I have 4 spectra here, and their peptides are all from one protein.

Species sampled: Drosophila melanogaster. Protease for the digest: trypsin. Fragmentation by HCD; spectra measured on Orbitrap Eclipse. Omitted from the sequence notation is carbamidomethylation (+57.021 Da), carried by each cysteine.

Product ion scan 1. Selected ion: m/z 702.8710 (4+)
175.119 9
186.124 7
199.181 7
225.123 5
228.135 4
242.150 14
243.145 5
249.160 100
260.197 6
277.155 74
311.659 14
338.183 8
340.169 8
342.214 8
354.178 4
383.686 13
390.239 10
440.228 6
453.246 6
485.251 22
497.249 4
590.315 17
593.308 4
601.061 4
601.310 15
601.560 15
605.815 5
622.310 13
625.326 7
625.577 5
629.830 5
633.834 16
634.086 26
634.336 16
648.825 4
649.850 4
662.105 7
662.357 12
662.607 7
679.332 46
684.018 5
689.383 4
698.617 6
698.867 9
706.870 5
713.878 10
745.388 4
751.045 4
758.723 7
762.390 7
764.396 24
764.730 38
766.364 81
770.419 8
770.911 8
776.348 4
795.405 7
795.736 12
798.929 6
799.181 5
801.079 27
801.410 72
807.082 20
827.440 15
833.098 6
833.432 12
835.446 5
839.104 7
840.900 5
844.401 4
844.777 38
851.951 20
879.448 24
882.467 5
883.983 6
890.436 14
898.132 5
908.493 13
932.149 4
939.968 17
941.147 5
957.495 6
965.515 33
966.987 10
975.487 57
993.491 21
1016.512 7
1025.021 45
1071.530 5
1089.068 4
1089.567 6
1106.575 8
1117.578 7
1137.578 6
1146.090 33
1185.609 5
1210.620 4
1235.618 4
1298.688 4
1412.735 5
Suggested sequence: YLLQGGKVAVVRCEELNLSGHFYR
Confidence: confident
Peak annotations: y1 +R (175.12) | y2 +Y (338.18) | y3 +F (485.25) | y4 +H (622.31) | y4(2+) (311.66) | y5 +G (679.33) | y5(2+) (340.17) | y6 +S (766.36) | y6(2+) (383.69) | y7 +L (879.45) | y7(2+) (440.23) | y8 +N (993.49) | y8(2+) (497.25) | y9 +L (1106.58) | y10 +E (1235.62) | y13(2+) +RCE (840.90) | y14(2+) +V (890.44) | y15(2+) +V (939.97) | y16(2+) +A (975.49) | y17(2+) +V (1025.02) | y18(2+) +K (1089.07) | y19(2+) +G (1117.58) | y19(3+) (745.39) | y20(2+) +G (1146.09) | y20(3+) (764.40) | y21(3+) +Q (807.08) | y22(3+) +L (844.78) | y22(4+) (633.83) | y23(3+) +L (882.47) | y23(4+) (662.11) | b2 +YL (277.16) | b3 +L (390.24) | b15(2+) (851.95) | b16(2+) +L (908.49) | b17(2+) +N (965.52) | y17-NH3(2+) (1016.51) | y20-NH3(2+) (1137.58) | a2 (249.16) | precursor-NH3(4+) (698.62) | GK internal (186.12) | LN internal (228.14) | LQ internal (242.15) | GGK internal (243.15) | GGKV internal (342.21) | y22(4+) isotope (634.09) | y22(4+) 2nd isotope (634.34) | y23(4+) isotope (662.36) | y23(4+) 2nd isotope (662.61) | precursor-NH3(4+) isotope (698.87) | y20(3+) isotope (764.73) | y18(2+) isotope (1089.57)

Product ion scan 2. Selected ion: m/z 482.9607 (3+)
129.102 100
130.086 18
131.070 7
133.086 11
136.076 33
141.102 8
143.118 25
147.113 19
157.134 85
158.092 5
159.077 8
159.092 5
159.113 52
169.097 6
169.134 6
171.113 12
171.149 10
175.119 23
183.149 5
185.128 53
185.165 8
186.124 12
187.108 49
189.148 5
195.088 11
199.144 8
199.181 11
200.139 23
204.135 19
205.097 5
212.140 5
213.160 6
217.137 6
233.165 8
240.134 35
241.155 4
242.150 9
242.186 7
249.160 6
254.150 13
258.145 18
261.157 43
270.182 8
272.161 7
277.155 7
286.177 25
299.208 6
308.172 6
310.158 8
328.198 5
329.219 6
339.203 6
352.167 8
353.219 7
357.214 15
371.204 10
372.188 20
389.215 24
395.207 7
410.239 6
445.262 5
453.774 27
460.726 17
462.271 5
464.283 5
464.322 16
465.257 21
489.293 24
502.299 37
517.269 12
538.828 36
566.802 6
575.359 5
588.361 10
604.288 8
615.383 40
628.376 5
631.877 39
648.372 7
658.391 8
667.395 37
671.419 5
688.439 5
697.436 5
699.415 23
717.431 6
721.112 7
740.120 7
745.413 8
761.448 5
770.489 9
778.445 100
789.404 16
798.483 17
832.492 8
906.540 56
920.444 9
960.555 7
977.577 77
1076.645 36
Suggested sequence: LASVVAKYLLQGGK
Confidence: confident
Peak annotations: y1 +K (147.11) | y2 +G (204.14) | y3 +G (261.16) | y4 +Q (389.22) | y5 +L (502.30) | y6 +L (615.38) | y7 +Y (778.45) | y8 +K (906.54) | y8(2+) (453.77) | y9 +A (977.58) | y9(2+) (489.29) | y10 +V (1076.65) | y10(2+) (538.83) | y11(2+) +V (588.36) | y12(2+) +S (631.88) | y13(2+) +A (667.40) | b2 +LA (185.13) | b3 +S (272.16) | b8 (832.49) | y1-H2O (129.10) | y1-NH3 (130.09) | y2-H2O (186.12) | y2-NH3 (187.11) | y4-H2O (371.20) | y4-NH3 (372.19) | y8-NH3(2+) (445.26) | y9-NH3 (960.56) | y13-H2O(2+) (658.39) | b3-H2O (254.15) | b4-H2O (353.22) | b9-H2O(2+) (464.28) | a2 (157.13) | VA-CO internal (143.12) | AS internal (159.08) | VA internal (171.11) | VV-CO internal (171.15) | VV internal (199.14) | AK internal (200.14) | ASV-H2O internal (240.13) | LQ internal (242.15) | YL-CO internal (249.16) | ASV internal (258.15) | VVA internal (270.18) | YL internal (277.16) | SVV internal (286.18) | VAK internal (299.21) | ASVV internal (357.21) | VAKY internal (462.27) | immonium Y (136.08)

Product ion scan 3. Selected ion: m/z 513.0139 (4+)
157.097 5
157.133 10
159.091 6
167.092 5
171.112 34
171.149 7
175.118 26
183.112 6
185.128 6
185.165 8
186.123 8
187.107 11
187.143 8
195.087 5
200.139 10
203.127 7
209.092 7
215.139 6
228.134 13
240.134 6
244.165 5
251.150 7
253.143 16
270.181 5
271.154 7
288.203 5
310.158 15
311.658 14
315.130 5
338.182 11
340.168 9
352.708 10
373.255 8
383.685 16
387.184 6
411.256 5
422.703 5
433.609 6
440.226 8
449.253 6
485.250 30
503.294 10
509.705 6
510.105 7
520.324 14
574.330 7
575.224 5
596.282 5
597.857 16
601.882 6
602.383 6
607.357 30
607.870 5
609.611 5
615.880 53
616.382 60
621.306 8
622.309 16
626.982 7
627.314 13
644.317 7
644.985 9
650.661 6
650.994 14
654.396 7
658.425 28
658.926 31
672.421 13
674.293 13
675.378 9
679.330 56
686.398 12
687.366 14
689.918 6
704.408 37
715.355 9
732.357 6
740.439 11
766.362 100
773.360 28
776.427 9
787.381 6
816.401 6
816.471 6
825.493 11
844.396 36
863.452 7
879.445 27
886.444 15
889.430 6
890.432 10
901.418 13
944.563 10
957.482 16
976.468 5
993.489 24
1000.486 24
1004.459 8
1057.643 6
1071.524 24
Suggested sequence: VAVVRCEELNLSGHFYR
Confidence: confident
Peak annotations: y1 +R (175.12) | y2 +Y (338.18) | y3 +F (485.25) | y4 +H (622.31) | y4(2+) (311.66) | y5 +G (679.33) | y5(2+) (340.17) | y6 +S (766.36) | y6(2+) (383.69) | y7 +L (879.45) | y7(2+) (440.23) | y8 +N (993.49) | y14(2+) (890.43) | y15(3+) +V (626.98) | y16(3+) +A (650.66) | b2 +VA (171.11) | b3 +V (270.18) | y8-NH3 (976.47) | RCEE internal (575.22) | y15(3+) isotope (627.31) | y16(3+) isotope (650.99)

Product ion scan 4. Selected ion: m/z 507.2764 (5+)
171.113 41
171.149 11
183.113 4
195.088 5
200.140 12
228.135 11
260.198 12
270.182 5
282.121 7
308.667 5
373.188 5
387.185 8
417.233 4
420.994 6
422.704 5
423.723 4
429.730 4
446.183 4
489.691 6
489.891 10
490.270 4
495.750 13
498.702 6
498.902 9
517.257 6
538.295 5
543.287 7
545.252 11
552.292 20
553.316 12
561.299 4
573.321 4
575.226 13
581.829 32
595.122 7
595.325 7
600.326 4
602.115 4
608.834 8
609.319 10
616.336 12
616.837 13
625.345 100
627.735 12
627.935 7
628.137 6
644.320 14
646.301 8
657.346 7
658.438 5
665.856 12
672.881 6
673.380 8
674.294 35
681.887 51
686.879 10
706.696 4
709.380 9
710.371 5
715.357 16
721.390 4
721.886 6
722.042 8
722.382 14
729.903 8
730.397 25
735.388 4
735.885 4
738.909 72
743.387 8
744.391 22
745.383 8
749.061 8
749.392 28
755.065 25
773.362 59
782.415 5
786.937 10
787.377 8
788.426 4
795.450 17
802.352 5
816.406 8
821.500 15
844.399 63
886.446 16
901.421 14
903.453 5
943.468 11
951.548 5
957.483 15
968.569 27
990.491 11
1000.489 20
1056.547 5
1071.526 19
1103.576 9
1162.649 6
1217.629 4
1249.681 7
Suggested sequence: VAVVRCEELNLSGHFYRNKIK
Confidence: confident
Peak annotations: y2 +IK (260.20) | y5 +RNK (658.44) | y6 +Y (821.50) | y7 +F (968.57) | y8(2+) +H (553.32) | y9 +G (1162.65) | y9(2+) (581.83) | y10 +S (1249.68) | y10(2+) (625.35) | y10(3+) (417.23) | y11(2+) +L (681.89) | y12(2+) +N (738.91) | y13(2+) +L (795.45) | y17(3+) (722.04) | y18(3+) +V (755.07) | b2 +VA (171.11) | b3 +V (270.18) | b8 (943.47) | b9 +L (1056.55) | y7-NH3 (951.55) | y9-NH3(2+) (573.32) | y10-H2O(2+) (616.34) | y10-NH3(2+) (616.84) | y11-H2O(2+) (672.88) | y11-NH3(2+) (673.38) | y12-H2O(2+) (729.90) | y12-NH3(2+) (730.40) | y13-NH3(2+) (786.94) | GH internal (195.09) | LN-CO internal (200.14) | LN internal (228.14) | SGH internal (282.12) | RCE internal (446.18) | VRCE internal (545.25) | RCEE internal (575.23) | y17(3+) isotope (722.38)

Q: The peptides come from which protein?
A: Large ribosomal subunit protein uL13 (RpL13A, Q9VNE9).

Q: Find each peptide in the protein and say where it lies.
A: LASVVAKYLLQGGK (21-34), YLLQGGKVAVVRCEELNLSGHFYR (28-51), VAVVRCEELNLSGHFYR (35-51), VAVVRCEELNLSGHFYRNKIK (35-55).

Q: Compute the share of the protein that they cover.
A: Of 205 residues, they cover 35 (17%).